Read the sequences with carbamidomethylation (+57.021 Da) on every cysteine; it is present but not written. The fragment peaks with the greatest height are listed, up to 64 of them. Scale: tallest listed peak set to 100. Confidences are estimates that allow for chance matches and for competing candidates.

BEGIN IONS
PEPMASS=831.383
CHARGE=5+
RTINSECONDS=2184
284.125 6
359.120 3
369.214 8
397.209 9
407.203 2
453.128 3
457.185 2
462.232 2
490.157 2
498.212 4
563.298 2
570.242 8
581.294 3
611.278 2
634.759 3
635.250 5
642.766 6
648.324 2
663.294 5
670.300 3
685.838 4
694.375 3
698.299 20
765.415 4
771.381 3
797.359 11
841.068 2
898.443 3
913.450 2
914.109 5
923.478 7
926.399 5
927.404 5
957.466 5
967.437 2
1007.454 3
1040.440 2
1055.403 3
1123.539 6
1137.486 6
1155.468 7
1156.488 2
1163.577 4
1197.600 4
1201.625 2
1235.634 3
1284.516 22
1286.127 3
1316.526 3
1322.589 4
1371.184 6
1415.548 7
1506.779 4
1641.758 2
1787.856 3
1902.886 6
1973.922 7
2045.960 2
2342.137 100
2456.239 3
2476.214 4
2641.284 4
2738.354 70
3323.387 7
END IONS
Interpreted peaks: 581.294 y5; 771.381 y13(2+); 1787.856 y15; 1902.886 y16; 1973.922 y17; 2342.137 y21; 2641.284 y24; 2738.354 y25; 913.450 y25(3+); 498.212 b4; 698.299 b6; 797.359 b7; 926.399 b8; 1040.440 b9; 1155.468 b10; 1284.516 b11; 642.766 b11(2+); 1415.548 b12; 670.300 a6; 284.125 internal-PAD; 359.120 internal-END; 369.214 internal-PSLA; 397.209 internal-PADL; 490.157 internal-NDEM; 927.404 b8+i
First choice: SHCIAEVENDEMPADLPSLAADFVESKDVCKNYAEAK
Confidence in the match: 90%
Not ruled out: none found
PTMs: only the fixed ones
Elemental formula: C176H274N46O64S3
Monoisotopic mass: 4151.8762 Da
Explained intensity: 69%
Cleavages seen: 15 of 36
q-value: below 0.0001
Source protein: Albumin (ALB, P02768)
Taxon: Homo sapiens
Precursor neutral mass: 4151.879 Da
Residues whose order the peaks leave open: S1-I4, A5-E6, A14-L16, P17-A20, F23-V24, E25-N32, Y33-K37

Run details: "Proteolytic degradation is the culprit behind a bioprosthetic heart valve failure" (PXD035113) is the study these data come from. organism=Homo sapiens. Digestion of the proteins employed trypsin. Run on maXis.